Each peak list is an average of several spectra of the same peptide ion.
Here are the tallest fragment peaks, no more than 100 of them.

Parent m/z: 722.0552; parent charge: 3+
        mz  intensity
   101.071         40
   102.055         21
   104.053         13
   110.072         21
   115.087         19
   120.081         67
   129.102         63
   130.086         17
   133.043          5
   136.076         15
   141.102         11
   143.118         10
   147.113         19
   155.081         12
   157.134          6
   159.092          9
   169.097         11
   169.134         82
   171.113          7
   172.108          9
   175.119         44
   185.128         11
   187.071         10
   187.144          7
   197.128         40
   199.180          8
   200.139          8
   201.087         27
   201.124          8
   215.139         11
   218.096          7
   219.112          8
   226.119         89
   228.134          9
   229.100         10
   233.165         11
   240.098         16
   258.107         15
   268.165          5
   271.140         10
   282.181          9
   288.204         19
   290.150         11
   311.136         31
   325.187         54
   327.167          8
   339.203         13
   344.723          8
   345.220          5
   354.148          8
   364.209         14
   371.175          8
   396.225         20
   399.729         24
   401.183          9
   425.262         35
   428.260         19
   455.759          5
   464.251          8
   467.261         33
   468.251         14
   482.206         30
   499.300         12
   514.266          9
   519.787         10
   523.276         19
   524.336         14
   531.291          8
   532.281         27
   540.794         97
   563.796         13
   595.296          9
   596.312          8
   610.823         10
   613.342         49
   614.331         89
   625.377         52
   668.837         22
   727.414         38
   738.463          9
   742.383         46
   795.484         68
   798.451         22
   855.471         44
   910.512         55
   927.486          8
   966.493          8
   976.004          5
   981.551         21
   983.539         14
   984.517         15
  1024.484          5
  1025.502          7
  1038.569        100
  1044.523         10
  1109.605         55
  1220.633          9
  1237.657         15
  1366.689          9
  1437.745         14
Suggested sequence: PVQAAFIAEQAGADGITVHLR
Probability: 0.99
Calculated mass: 2163.1437 Da
Source protein: Pyridoxine 5'-phosphate synthase (pdxJ, P0A794)
Residues the ladder does not order: P1-V2, T17-V18
Annotation: 1038.569 y10, 614.331 b6, 169.134 a2, 795.484 y7, 120.081 immonium F, 910.512 y8, 1109.605 y11, 325.187 b3, 625.377 y5, 175.119 y1, 197.128 b2, 101.071 immonium Q, 727.414 b7, 425.262 y3, 467.261 b5, 201.087 int AE, 798.451 b8, 110.072 immonium H, 102.055 immonium E, 981.551 y9, 396.225 b4, 288.204 y2, 240.098 int EQ-H2O, 1237.657 y12, 984.517 y19++, 258.107 int EQ, 1437.745 y14, 185.128 int IA, 215.139 int IT, 290.150 int AAF, 271.140 int QAA, 187.071 int AD, 143.118 int GI-CO, 610.823 y12-NH3++, 519.787 y10++, 228.134 int VQ, 738.463 y6, 1220.633 y12-NH3, 927.486 b9, 200.139 int VQ-CO, 201.124 int TV, 219.112 int AF, 187.144 int IT-CO, 171.113 int GI, 157.134 int IA-CO, 455.759 y8++, 976.004 y19-NH3++

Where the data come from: Taxonomy: Escherichia coli. Fragmentation type: HCD.